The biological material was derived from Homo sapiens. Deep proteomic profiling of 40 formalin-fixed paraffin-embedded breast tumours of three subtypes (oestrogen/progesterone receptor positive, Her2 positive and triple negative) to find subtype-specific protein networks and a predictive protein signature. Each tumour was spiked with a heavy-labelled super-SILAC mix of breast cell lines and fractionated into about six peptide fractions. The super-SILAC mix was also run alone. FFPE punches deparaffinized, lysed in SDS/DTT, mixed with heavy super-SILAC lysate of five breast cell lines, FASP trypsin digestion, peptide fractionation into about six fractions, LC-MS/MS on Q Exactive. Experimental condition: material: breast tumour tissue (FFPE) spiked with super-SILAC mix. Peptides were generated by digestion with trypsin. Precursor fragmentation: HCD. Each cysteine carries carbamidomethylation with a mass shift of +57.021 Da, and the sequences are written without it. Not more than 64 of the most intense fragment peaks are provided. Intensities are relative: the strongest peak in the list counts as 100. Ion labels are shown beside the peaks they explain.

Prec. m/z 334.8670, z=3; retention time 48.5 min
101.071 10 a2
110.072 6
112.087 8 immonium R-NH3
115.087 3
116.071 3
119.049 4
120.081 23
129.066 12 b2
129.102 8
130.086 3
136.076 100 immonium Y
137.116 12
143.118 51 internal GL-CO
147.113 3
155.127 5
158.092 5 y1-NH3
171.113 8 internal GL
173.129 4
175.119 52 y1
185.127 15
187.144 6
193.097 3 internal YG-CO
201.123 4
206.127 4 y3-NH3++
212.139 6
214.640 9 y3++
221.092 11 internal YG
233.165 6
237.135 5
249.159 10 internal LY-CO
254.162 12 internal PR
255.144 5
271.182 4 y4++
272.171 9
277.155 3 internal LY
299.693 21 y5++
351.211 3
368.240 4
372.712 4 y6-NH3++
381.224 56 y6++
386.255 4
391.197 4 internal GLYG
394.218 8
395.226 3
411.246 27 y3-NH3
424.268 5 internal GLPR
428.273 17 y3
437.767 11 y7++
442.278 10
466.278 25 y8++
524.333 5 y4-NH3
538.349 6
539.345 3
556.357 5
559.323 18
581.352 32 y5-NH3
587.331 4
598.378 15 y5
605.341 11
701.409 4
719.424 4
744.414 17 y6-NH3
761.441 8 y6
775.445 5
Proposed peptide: AGLYGLPRR
Certainty: confident
Molecular formula: C45H75N15O11
Matched intensity: 71%
Bond coverage: 7 of 8
Protein match: Fatty acid synthase (FASN, P49327)
Protein's organism: Homo sapiens
Observed mass: 1001.579 Da
Residues whose order the peaks leave open: P7-R8